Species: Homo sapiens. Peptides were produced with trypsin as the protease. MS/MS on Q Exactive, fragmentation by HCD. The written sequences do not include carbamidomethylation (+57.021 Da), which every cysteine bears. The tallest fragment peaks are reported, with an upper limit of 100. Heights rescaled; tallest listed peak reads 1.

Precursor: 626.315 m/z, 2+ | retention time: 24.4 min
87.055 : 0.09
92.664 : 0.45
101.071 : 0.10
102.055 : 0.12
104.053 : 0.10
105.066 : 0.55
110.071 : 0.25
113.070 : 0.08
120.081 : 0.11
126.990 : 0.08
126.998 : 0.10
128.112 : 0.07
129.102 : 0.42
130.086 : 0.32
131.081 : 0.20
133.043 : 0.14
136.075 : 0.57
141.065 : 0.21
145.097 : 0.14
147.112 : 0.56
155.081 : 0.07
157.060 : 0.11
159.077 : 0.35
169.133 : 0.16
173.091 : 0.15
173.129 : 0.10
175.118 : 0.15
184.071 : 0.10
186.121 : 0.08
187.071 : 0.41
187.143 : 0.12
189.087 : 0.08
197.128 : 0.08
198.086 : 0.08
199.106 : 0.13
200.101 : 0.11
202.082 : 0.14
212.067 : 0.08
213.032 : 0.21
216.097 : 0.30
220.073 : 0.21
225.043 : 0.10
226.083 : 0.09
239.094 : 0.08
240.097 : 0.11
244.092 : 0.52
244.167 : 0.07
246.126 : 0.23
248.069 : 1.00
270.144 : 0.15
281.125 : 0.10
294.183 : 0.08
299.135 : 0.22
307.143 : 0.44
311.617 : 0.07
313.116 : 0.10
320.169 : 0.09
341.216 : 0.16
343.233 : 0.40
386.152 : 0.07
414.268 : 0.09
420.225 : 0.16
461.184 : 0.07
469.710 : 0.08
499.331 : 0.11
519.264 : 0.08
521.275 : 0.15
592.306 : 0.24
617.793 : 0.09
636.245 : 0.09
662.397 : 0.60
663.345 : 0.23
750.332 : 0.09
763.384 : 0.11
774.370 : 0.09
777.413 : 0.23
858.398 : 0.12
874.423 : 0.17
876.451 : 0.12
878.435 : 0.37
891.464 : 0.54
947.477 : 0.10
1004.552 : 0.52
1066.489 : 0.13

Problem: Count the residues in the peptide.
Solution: 10 residues in total.

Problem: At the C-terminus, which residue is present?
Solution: It is lysine (K).

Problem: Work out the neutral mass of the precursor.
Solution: The calculation (m/z − 1.00728) × 2 returns 1250.615 Da.

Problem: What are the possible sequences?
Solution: SCINDYRPVK (0.90)

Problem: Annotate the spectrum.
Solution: 248.069 b2; 662.397 y5; 136.075 Y immonium; 147.112 y1; 891.464 y7; 1004.552 y8; 129.102 y1-H2O; 343.233 y3; 130.086 y1-NH3; 220.073 a2; 133.043 C(cam) immonium; 499.331 y4; 617.793 precursor-NH3++; 87.055 N immonium